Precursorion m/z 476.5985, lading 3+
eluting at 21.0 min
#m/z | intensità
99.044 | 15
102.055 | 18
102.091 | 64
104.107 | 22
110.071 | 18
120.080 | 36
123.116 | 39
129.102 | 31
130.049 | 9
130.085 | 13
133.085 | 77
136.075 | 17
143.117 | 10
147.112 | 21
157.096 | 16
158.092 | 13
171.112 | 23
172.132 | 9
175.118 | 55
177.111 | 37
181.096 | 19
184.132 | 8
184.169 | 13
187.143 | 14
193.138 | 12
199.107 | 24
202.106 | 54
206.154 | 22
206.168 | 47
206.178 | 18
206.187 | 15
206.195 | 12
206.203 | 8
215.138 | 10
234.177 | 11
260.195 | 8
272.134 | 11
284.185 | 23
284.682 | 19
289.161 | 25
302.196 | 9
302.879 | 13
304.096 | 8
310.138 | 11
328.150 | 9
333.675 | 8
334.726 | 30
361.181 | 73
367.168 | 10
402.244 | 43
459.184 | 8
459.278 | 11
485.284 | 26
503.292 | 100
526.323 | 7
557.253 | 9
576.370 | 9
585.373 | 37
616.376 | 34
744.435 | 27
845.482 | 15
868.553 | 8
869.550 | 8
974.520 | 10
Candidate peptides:
1. VGVPTETGALTLNR (very strong, 99%)
Formula: C61H106N18O21
Calculated monoisotopic mass: 1426.7780 Da
Precursor error: -3.0 ppm
Bond coverage: 9 of 13
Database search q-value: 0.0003
From protein: 3-ketoacyl-CoA thiolase, mitochondrial (Acaa2, Q8BWT1)
Residues whose order the peaks leave open: V1-G2, V3-T5, G8-A9
Fragment annotation:
- 102.055: imm. E
- 129.102: a2
- 157.096: b2
- 158.092: y1-NH3
- 175.118: y1
- 272.134: y2-NH3
- 289.161: y2
- 310.138: int PTE-H2O
- 328.150: int PTE
- 402.244: y3
- 485.284: y4-H2O
- 503.292: y4
- 557.253: int PTETGA
- 616.376: y5
- 744.435: y7
- 845.482: y8
- 974.520: y9

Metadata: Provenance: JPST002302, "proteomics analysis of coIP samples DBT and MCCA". The sample analysed here came from Mus musculus. Conditions of this sample: treatment: anti-DBT antibody pull-down. Cleavage enzyme: trypsin. The measurements used Q Exactive as the mass spectrometer and HCD for fragmentation.